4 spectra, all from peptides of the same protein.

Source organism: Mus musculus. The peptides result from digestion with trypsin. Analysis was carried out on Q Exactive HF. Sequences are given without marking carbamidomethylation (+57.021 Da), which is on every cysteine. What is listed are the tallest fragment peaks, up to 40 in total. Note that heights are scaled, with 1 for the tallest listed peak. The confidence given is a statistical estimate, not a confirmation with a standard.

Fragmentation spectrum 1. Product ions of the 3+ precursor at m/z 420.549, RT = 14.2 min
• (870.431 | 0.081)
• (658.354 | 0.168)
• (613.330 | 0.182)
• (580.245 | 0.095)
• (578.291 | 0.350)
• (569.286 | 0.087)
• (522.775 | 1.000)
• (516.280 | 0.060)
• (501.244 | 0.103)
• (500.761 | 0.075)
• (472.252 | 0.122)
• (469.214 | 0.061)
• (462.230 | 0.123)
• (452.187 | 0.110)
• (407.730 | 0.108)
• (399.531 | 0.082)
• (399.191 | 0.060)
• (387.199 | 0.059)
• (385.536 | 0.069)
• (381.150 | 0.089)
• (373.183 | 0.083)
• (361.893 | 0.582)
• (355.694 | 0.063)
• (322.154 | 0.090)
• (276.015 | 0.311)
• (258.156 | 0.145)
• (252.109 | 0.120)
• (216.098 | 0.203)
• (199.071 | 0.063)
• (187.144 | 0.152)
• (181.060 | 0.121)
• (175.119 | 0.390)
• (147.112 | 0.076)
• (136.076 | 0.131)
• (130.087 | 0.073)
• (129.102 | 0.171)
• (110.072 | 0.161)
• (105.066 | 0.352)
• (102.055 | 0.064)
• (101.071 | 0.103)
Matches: {"SQTERPVTADR": "99%"}
Explained peaks:
• (870.431 | 0.081) ?
• (658.354 | 0.168) y6
• (613.330 | 0.182) ?
• (580.245 | 0.095) ?
• (578.291 | 0.350) y10-NH3^2
• (569.286 | 0.087) ?
• (522.775 | 1.000) y9^2
• (516.280 | 0.060) ?
• (501.244 | 0.103) ?
• (500.761 | 0.075) ?
• (472.252 | 0.122) y8^2
• (469.214 | 0.061) ?
• (462.230 | 0.123) y4
• (452.187 | 0.110) ?
• (407.730 | 0.108) y7^2
• (399.531 | 0.082) ?
• (399.191 | 0.060) ?
• (387.199 | 0.059) internal-TER
• (385.536 | 0.069) ?
• (381.150 | 0.089) ?
• (373.183 | 0.083) ?
• (361.893 | 0.582) ?
• (355.694 | 0.063) ?
• (322.154 | 0.090) ?
• (276.015 | 0.311) ?
• (258.156 | 0.145) ?
• (252.109 | 0.120) ?
• (216.098 | 0.203) b2
• (199.071 | 0.063) b2-NH3
• (187.144 | 0.152) ?
• (181.060 | 0.121) ?
• (175.119 | 0.390) y1
• (147.112 | 0.076) ?
• (136.076 | 0.131) ?
• (130.087 | 0.073) ?
• (129.102 | 0.171) ?
• (110.072 | 0.161) ?
• (105.066 | 0.352) ?
• (102.055 | 0.064) imm(E)
• (101.071 | 0.103) imm(Q)

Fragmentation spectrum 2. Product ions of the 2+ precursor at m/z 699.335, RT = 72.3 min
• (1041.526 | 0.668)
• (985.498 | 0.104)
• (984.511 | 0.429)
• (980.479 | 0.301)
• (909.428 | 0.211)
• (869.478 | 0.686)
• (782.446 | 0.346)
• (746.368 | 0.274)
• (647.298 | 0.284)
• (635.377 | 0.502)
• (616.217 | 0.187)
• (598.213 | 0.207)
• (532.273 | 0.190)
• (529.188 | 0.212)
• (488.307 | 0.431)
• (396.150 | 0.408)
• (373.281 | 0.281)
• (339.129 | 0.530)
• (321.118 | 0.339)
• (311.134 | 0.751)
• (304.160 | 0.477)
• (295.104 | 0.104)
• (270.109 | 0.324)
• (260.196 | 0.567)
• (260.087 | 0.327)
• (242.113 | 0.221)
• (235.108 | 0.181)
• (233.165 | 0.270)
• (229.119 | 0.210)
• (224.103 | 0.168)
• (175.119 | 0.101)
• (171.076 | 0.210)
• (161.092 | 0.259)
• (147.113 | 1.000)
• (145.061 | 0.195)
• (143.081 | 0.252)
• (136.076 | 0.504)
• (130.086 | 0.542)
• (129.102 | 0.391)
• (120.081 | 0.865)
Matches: {"(-17.03)-QGTSGDSFFDLLK": "99%"}
Explained peaks:
• (1041.526 | 0.668) y9
• (985.498 | 0.104) ?
• (984.511 | 0.429) y8
• (980.479 | 0.301) ?
• (909.428 | 0.211) ?
• (869.478 | 0.686) y7
• (782.446 | 0.346) y6
• (746.368 | 0.274) ?
• (647.298 | 0.284) ?
• (635.377 | 0.502) y5
• (616.217 | 0.187) b7
• (598.213 | 0.207) b7-H2O
• (532.273 | 0.190) ?
• (529.188 | 0.212) b6
• (488.307 | 0.431) y4
• (396.150 | 0.408) b5-H2O
• (373.281 | 0.281) y3
• (339.129 | 0.530) b4-H2O
• (321.118 | 0.339) ?
• (311.134 | 0.751) ?
• (304.160 | 0.477) ?
• (295.104 | 0.104) ?
• (270.109 | 0.324) b3
• (260.196 | 0.567) y2
• (260.087 | 0.327) internal-SGD
• (242.113 | 0.221) a3
• (235.108 | 0.181) internal-SF
• (233.165 | 0.270) ?
• (229.119 | 0.210) internal-DL
• (224.103 | 0.168) ?
• (175.119 | 0.101) ?
• (171.076 | 0.210) ?
• (161.092 | 0.259) ?
• (147.113 | 1.000) y1
• (145.061 | 0.195) internal-SG
• (143.081 | 0.252) ?
• (136.076 | 0.504) ?
• (130.086 | 0.542) y1-NH3
• (129.102 | 0.391) y1-H2O
• (120.081 | 0.865) imm(F)

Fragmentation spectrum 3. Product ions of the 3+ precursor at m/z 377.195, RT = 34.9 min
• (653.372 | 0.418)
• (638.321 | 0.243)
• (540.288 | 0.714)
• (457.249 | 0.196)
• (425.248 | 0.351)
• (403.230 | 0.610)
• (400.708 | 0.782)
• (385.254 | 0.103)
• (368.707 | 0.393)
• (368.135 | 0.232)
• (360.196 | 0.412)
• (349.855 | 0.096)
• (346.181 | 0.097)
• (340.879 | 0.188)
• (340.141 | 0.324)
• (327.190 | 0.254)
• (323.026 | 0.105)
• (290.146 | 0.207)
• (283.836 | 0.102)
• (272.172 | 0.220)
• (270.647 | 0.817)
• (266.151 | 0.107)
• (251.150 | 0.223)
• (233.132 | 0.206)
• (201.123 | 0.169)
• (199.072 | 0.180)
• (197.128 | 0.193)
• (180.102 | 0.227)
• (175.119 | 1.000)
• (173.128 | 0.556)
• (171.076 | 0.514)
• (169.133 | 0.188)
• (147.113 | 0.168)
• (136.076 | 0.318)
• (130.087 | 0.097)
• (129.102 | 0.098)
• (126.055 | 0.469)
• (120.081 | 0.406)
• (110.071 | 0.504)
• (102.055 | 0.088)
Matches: {"ESLM(+15.99)LHLDR": "99%"}
Explained peaks:
• (653.372 | 0.418) y5
• (638.321 | 0.243) ?
• (540.288 | 0.714) y4
• (457.249 | 0.196) y7^2
• (425.248 | 0.351) y7-CH4SO^2
• (403.230 | 0.610) y3
• (400.708 | 0.782) y6^2
• (385.254 | 0.103) ?
• (368.707 | 0.393) y6-CH4SO^2
• (368.135 | 0.232) ?
• (360.196 | 0.412) ?
• (349.855 | 0.096) ?
• (346.181 | 0.097) ?
• (340.879 | 0.188) ?
• (340.141 | 0.324) ?
• (327.190 | 0.254) y5^2
• (323.026 | 0.105) ?
• (290.146 | 0.207) y2
• (283.836 | 0.102) ?
• (272.172 | 0.220) ?
• (270.647 | 0.817) y4^2
• (266.151 | 0.107) ?
• (251.150 | 0.223) internal-LH
• (233.132 | 0.206) ?
• (201.123 | 0.169) internal-SL
• (199.072 | 0.180) b2-H2O
• (197.128 | 0.193) ?
• (180.102 | 0.227) ?
• (175.119 | 1.000) y1
• (173.128 | 0.556) internal-SL-CO
• (171.076 | 0.514) ?
• (169.133 | 0.188) ?
• (147.113 | 0.168) ?
• (136.076 | 0.318) ?
• (130.087 | 0.097) ?
• (129.102 | 0.098) ?
• (126.055 | 0.469) ?
• (120.081 | 0.406) ?
• (110.071 | 0.504) imm(H)
• (102.055 | 0.088) a1

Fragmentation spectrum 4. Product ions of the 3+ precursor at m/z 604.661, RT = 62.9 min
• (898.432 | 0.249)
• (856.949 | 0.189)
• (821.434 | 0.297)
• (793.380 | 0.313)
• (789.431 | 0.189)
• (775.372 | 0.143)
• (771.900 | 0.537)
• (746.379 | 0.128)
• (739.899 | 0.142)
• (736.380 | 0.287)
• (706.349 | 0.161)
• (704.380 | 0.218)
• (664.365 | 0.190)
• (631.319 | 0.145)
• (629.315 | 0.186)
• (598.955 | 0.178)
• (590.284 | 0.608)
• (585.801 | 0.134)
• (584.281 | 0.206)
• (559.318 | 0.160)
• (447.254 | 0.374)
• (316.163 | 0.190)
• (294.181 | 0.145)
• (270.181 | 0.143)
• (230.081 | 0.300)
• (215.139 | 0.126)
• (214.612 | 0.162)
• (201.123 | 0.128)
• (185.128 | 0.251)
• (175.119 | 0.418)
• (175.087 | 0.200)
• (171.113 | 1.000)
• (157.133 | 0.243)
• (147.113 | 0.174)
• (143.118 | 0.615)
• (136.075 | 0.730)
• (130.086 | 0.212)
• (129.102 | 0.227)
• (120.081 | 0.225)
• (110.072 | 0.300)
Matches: {"VAVATLSHEQM(+15.99)IDLLR": "99%"}
Explained peaks:
• (898.432 | 0.249) ?
• (856.949 | 0.189) y15^2
• (821.434 | 0.297) y14^2
• (793.380 | 0.313) ?
• (789.431 | 0.189) y14-CH4SO^2
• (775.372 | 0.143) ?
• (771.900 | 0.537) y13^2
• (746.379 | 0.128) ?
• (739.899 | 0.142) y13-CH4SO^2
• (736.380 | 0.287) y12^2
• (706.349 | 0.161) b13^2
• (704.380 | 0.218) y12-CH4SO^2
• (664.365 | 0.190) ?
• (631.319 | 0.145) ?
• (629.315 | 0.186) y10^2
• (598.955 | 0.178) ?
• (590.284 | 0.608) ?
• (585.801 | 0.134) y9^2
• (584.281 | 0.206) ?
• (559.318 | 0.160) ?
• (447.254 | 0.374) ?
• (316.163 | 0.190) ?
• (294.181 | 0.145) ?
• (270.181 | 0.143) b3
• (230.081 | 0.300) ?
• (215.139 | 0.126) ?
• (214.612 | 0.162) ?
• (201.123 | 0.128) ?
• (185.128 | 0.251) ?
• (175.119 | 0.418) y1
• (175.087 | 0.200) ?
• (171.113 | 1.000) b2
• (157.133 | 0.243) ?
• (147.113 | 0.174) ?
• (143.118 | 0.615) a2
• (136.075 | 0.730) ?
• (130.086 | 0.212) ?
• (129.102 | 0.227) ?
• (120.081 | 0.225) ?
• (110.072 | 0.300) imm(H)

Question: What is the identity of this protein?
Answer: Signal-induced proliferation-associated 1-like protein 1 (Sipa1l1, Q8C0T5).